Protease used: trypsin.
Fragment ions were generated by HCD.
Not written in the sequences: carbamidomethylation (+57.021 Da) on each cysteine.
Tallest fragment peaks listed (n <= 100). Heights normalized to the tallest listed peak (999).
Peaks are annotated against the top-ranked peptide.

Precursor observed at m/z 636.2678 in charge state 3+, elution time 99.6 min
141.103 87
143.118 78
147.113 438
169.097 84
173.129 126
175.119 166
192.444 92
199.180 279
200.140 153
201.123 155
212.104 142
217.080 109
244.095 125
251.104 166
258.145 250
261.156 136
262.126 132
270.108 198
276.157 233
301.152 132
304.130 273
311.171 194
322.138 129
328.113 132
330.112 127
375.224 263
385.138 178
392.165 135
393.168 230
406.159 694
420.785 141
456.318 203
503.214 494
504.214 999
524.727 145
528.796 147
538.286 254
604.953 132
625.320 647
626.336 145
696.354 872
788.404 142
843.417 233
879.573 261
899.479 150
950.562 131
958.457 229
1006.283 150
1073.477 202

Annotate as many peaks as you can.
147.113 = y1 +K; 276.157 = y2 +E; 375.224 = y3 +V; 538.286 = y4 +Y; 625.320 = y5 +S; 696.354 = y6 +A; 843.417 = y7 +F; 958.457 = y8 +D; 1073.477 = y9 +D; 258.145 = y2-H2O; 330.112 = b3-H2O; 270.108 = internal GPD; 304.130 = internal ASY-H2O; 322.138 = internal ASY; 328.113 = internal PDD; 385.138 = internal GPDD

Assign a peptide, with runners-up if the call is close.
MSEQGM(ox)GPDDFASYVEK
Est. probability: 85%
Runners-up: M(ox)SEQGMGPDDFASYVEK (confidence 15%)

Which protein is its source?
Trigger factor (tig, Q6MH01, Bdellovibrio bacteriovorus), residues 323 to 339.